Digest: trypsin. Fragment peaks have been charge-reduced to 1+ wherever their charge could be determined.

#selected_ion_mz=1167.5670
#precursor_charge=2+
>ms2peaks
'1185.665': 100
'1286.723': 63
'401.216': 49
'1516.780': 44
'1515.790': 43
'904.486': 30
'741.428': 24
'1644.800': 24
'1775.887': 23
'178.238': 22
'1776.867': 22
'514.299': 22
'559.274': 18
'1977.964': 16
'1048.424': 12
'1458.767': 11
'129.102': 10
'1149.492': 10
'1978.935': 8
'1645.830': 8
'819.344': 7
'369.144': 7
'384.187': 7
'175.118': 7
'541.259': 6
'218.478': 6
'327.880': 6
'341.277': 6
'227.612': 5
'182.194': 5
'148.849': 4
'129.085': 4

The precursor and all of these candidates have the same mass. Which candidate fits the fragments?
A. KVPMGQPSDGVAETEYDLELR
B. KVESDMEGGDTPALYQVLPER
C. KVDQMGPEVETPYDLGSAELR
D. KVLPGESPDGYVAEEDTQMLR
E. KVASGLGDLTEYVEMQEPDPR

KVESDMEGGDTPALYQVLPER (B).

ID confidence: 99%
Fragment annotation: 175.118 y1+, 401.216 y3+, 514.299 y4+, 741.428 y6+, 904.486 y7+, 1185.665 y10+, 1286.723 y11+, 1458.767 y13+, 1515.790 y14+, 1644.800 y15+, 1775.887 y16+, 559.274 b5+, 819.344 b7+, 1048.424 b10+, 1149.492 b11+, 384.187 y3-NH3+, 541.259 b5-H2O+